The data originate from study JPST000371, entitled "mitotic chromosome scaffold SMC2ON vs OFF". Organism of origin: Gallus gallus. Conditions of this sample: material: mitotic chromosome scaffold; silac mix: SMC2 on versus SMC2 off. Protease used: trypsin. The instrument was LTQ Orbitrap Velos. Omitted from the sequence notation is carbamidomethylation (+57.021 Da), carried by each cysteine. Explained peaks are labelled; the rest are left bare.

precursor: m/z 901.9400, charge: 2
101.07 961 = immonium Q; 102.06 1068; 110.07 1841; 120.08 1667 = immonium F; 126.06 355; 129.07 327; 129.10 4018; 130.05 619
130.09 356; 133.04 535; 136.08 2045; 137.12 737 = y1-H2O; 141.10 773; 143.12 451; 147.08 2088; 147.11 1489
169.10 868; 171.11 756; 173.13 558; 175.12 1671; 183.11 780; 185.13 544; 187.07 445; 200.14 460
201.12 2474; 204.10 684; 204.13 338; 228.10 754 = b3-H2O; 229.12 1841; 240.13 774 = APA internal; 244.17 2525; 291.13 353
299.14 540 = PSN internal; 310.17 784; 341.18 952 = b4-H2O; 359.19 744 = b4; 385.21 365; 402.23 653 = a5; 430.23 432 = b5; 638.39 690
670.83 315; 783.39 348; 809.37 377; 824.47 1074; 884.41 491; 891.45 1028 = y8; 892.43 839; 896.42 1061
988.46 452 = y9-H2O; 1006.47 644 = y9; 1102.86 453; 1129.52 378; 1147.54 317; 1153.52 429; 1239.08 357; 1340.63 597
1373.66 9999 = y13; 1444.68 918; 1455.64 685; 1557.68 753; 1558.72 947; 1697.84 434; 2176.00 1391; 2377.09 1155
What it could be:
  ASSLAPAAQDGPSNFSFK(+8), 0.60